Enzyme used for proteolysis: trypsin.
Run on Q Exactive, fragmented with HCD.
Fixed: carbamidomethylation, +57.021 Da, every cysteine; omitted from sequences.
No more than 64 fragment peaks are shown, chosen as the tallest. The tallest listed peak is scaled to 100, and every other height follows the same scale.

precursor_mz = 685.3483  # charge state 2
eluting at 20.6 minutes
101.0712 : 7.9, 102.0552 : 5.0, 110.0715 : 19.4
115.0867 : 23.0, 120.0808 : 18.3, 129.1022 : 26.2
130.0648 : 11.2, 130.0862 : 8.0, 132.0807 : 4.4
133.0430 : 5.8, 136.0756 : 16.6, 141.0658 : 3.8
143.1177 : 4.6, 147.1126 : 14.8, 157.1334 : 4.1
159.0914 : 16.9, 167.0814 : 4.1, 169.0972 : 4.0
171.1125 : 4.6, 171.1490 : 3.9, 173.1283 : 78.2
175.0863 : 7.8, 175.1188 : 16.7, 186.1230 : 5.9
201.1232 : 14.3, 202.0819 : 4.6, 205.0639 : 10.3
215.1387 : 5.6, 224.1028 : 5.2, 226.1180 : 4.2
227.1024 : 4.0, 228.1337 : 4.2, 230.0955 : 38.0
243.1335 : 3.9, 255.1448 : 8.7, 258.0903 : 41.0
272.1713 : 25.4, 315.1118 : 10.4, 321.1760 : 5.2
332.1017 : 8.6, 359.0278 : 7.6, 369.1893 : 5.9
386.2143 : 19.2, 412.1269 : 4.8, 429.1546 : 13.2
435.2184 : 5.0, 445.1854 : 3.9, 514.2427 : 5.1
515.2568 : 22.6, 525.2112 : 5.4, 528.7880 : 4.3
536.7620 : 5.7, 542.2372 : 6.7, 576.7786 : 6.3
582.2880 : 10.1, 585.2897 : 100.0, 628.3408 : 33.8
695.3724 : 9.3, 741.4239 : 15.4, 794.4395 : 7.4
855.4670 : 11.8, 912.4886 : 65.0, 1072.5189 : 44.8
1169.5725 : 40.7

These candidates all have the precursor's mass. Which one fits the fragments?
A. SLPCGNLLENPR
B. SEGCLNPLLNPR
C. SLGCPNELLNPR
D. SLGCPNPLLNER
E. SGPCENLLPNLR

A, namely SLPCGNLLENPR. Counting the matched b and y ions gives 13 for A, 3 for B, 8 for C, 6 for D and 1 for E.

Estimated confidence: 0.99
Labelled peaks: y10 2+ (585.2897), a2 (173.1283), y8 (912.4886), y9 (1072.5189), int(PC) (258.0903), y10 (1169.5725), int(PC-CO) (230.0955), y5 (628.3408), y2 (272.1713), y4 (515.2568), y3 (386.2143), y1 (175.1188), y6 (741.4239), b2 (201.1232), int(PCGN) (429.1546), y7 (855.4670), int(PCG) (315.1118), y2-NH3 (255.1448), int(CGN) (332.1017), int(PCGNL) (542.2372), y10-NH3 2+ (576.7786), y3-NH3 (369.1893), immonium C(cam) (133.0430), y9 2+ (536.7620), int(LE-CO) (215.1387), immonium E (102.0552), int(NL) (228.1337), int(CGNL) (445.1854), int(LE) (243.1335)